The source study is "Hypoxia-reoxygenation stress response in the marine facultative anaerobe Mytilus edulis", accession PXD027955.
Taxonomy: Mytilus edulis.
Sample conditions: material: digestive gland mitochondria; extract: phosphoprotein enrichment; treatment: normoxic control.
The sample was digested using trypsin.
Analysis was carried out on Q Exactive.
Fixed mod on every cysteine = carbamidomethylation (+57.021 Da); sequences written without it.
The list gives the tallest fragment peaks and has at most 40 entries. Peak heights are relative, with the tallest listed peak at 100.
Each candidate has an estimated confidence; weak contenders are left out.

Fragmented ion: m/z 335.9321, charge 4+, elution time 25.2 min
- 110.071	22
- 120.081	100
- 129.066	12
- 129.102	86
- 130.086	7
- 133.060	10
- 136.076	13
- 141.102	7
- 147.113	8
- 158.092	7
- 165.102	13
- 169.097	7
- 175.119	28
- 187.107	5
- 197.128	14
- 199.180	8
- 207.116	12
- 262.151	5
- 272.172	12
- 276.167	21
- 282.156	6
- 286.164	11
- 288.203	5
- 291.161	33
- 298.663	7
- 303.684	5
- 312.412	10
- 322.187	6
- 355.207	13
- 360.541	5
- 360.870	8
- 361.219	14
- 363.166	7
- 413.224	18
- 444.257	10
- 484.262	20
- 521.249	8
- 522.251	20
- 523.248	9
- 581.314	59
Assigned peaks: 175.119 [y1 +R], 276.167 [y2 +T], 413.224 [y3 +H], 207.116 [y3^2], 484.262 [y4 +A], 581.314 [y5 +P], 291.161 [y5^2], 355.207 [y6^2 +K], 286.164 [y7^3 +F], 158.092 [y1-NH3], 282.156 [y5-H2O^2], 141.102 [int PA-CO], 169.097 [int PA], 444.257 [int FKPA], 110.071 [H immonium], 120.081 [F immonium]
Possible sequences: {"DQQIFKPAHTR": "99%"}
PTMs: none
Precursor error: -0.3 ppm
Bonds covered: 7 of 10
Observed mass: 1339.699 Da
Order not fixed by the main ion series: D1-I4